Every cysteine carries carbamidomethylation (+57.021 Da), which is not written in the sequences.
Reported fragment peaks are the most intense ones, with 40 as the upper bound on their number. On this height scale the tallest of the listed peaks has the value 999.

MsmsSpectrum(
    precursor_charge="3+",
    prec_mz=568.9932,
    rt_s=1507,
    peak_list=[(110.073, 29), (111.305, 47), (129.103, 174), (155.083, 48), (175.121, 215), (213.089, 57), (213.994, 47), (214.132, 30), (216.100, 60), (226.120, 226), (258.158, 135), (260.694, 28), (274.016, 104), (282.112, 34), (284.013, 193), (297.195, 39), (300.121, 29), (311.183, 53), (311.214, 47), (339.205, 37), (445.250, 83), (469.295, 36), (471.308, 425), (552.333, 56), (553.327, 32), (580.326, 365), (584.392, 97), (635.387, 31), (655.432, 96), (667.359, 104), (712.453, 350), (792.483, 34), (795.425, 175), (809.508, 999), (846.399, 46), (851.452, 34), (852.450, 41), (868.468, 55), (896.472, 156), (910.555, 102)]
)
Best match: RTPPQSQTPGALPAKR (secure, 99%)
PTMs: none | Backbone bonds with an ion: 10 of 15 | Protein match: Coagulation factor XII (F12, P00748) | Neutral mass: 1703.958 Da | Residues the ladder does not order: R1-T2, P3-Q5, P13-K15
Fragment ions: int. PG (155.083), y1 (175.121), int. QS (216.100), int. PQ (226.120), b2 (258.158), int. PAK (297.195), int. PGAL (339.205), y4 (471.308), a5 (552.333), b5 (580.326), y5 (584.392), y6 (655.432), b6 (667.359), y7 (712.453), y8-NH3 (792.483), b7 (795.425), y8 (809.508), a8 (868.468), b8 (896.472), y9 (910.555)

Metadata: Species sampled: Homo sapiens. Method used for fragmentation: HCD.